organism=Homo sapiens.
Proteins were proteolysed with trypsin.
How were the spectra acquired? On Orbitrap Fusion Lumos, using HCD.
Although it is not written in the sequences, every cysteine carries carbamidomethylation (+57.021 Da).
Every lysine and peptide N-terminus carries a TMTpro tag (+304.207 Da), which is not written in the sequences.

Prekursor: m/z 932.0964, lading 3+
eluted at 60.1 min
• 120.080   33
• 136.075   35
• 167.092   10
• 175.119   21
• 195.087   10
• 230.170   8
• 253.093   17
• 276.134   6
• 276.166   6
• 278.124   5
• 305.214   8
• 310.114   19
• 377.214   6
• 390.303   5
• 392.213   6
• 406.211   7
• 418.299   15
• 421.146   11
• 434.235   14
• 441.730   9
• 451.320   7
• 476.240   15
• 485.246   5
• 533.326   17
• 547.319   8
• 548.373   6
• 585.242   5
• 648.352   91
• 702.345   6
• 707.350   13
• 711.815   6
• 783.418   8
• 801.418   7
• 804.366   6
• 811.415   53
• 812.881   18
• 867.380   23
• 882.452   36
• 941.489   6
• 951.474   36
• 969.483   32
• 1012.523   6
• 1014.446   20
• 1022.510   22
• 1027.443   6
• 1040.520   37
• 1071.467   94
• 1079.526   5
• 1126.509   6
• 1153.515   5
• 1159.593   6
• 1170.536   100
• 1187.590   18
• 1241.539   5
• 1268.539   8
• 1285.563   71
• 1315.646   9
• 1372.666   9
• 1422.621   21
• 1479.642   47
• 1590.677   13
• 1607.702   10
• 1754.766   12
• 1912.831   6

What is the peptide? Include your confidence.
1. LDDYASAFQGHDVGFCCLGTTR [secure]

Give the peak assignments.
imm(F) 120.080; imm(Y) 136.075; internal-GH-CO 167.092; y1 175.119; internal-GH 195.087; internal-HD 253.093; internal-FQ 276.134; y2 276.166; cleaved tag 305.214; internal-GHD 310.114; y3 377.214; a1 390.303; b1 418.299; y4 434.235; b2 533.326; y5 547.319; b3 648.352; y6 707.350; y12++ 711.815; a4 783.418; b4 811.415; b12++ 812.881; y7 867.380; b5 882.452; a6 941.489; b6-H2O 951.474; b6 969.483; a7 1012.523; y8 1014.446; b7-H2O 1022.510; b7 1040.520; y9 1071.467; y10-NH3 1153.515; a8 1159.593; y10 1170.536; b8 1187.590; y11-NH3 1268.539; y11 1285.563; b9 1315.646; b10 1372.666; y12 1422.621; y13 1479.642; y14-NH3 1590.677; y14 1607.702; y15 1754.766; y17 1912.831

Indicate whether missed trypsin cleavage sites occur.
It has none.

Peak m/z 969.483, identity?
The m/z 969.483 peak is b6, meaning the first 6 residues (LDDYAS), charge 1+.